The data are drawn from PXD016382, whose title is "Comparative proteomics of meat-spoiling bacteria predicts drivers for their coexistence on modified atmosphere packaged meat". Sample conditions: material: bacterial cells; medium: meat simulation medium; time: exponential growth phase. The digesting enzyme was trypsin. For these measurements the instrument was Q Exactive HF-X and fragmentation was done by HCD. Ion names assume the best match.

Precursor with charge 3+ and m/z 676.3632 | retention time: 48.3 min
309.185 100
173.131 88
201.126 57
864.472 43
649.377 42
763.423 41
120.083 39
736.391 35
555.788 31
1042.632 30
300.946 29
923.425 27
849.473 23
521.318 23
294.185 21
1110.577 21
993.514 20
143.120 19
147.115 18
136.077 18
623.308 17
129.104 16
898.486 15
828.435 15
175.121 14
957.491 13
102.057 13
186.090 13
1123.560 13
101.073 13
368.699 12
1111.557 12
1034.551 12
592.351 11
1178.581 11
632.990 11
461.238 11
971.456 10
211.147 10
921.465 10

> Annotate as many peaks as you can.
101.073  immonium Q
102.057  immonium E
120.083  immonium F
129.104  y1-18
147.115  y1
186.090  int(GAG)
211.147  b2
294.185  y2
368.699  b7^2+
521.318  y5
592.351  y6
623.308  int(PLSHGM)
649.377  y7
736.391  b7
763.423  y8
849.473  b8
864.472  y9
957.491  y19^2+
993.514  y10
1034.551  b10
1178.581  y12

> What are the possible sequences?
IPLSHGMIGQETNGAGGIFK
Estimated confidence: high
Runners-up: -

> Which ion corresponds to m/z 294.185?
What appears at m/z 294.185 is y2, namely the last 2 residues (FK), charge 1+.

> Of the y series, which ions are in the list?
y1, y2, y5, y6, y7, y8, y9, y10, y12 and y19.